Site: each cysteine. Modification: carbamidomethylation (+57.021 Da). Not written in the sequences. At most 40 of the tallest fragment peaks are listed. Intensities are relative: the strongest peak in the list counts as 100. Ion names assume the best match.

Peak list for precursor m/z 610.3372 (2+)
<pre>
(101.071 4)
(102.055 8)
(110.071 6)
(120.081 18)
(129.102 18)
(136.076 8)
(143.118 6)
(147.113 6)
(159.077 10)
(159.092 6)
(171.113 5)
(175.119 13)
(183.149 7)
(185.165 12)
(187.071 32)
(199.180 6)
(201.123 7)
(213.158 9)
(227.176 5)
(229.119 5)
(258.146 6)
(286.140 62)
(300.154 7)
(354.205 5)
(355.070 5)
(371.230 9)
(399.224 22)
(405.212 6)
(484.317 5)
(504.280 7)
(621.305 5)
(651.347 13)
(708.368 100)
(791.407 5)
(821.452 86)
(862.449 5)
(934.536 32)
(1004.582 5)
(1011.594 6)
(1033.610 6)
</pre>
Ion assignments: [(175.119, "y1 +R"), (405.212, "y3 +TE"), (504.280, "y4 +V"), (651.347, "y5 +F"), (708.368, "y6 +G"), (821.452, "y7 +L"), (934.536, "y8 +I"), (1033.610, "y9 +V"), (187.071, "b2 +GE"), (286.140, "b3 +V"), (399.224, "b4 +I"), (159.077, "a2"), (258.146, "a3"), (371.230, "a4"), (143.118, "internal-LG-CO"), (171.113, "internal-LG"), (185.165, "internal-VI-CO"), (199.180, "internal-IL-CO"), (201.123, "internal-VT"), (213.158, "internal-VI"), (227.176, "internal-IL"), (229.119, "internal-EV"), (102.055, "E immonium"), (120.081, "F immonium")]
Possible sequences:
- GEVILGFVTER (0.50)
- GEVLLGFVTER (0.50)

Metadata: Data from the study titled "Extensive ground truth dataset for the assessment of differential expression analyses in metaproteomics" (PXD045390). Proteins were subjected to digestion with trypsin. Spectra were recorded on Orbitrap Exploris 480 using HCD fragmentation.